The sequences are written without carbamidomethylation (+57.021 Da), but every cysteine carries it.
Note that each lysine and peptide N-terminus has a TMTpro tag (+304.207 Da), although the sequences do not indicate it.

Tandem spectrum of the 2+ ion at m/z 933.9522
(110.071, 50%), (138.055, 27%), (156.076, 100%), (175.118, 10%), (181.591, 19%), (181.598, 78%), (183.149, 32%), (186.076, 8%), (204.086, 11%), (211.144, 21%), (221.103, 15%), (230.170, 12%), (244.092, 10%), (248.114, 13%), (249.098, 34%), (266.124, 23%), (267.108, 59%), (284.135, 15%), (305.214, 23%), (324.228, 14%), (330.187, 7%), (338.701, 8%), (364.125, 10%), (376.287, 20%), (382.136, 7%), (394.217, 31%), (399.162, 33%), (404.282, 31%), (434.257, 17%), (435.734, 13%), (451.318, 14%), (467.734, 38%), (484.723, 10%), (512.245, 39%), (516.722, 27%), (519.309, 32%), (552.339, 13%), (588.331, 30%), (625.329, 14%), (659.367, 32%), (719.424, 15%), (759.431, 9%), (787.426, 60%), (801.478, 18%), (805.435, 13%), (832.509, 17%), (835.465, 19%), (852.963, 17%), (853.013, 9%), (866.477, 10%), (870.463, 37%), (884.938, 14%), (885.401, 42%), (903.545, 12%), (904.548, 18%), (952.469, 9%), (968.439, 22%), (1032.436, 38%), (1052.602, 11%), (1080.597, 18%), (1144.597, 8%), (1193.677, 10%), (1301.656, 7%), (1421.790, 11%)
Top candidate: VDS(+79.97)AQM(+15.99)PLILDQH - 99%
Modified residues: phosphorylation on S3 and oxidation on M6
Elemental formula: C71[13C]7H129N18[15N]2O28PS
Theoretical neutral mass: 1865.8919 Da
Mass error: -1.1 ppm
From protein: Alpha-sarcoglycan (Sgca, P82350)
Neutral mass: 1865.890 Da
Explained peaks:
mz,ion
156.076,y1
284.135,y2
399.162,y3
512.245,y4
625.329,y5
835.465,y7
404.282,b1
519.309,b2
885.401,b5
1032.436,b6
266.124,y2-H2O
267.108,y2-NH3
382.136,y3-NH3
588.331,b3-H3PO4
659.367,b4-H3PO4
787.426,b5-H3PO4
968.439,b6-CH4SO
1144.597,b8-H3PO4
376.287,a1
183.149,PL-CO internal
211.144,PL internal
244.092,DQ internal
324.228,PLI internal
552.339,PLILD internal
110.071,H immonium
305.214,tag ion

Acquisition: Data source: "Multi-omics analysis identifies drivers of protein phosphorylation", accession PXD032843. Taxon: Mus musculus. Sample details: strain: Collaborative Cross strains (mixed in multiplex); material: heart; treatment: fasted 6 hours; extract: Fe-NTA phosphopeptide enrichment; multiplexed samples: male and female mice of 58 Collaborative Cross strains plus pooled reference. Digestion protease: trypsin. The data were collected using HCD fragmentation.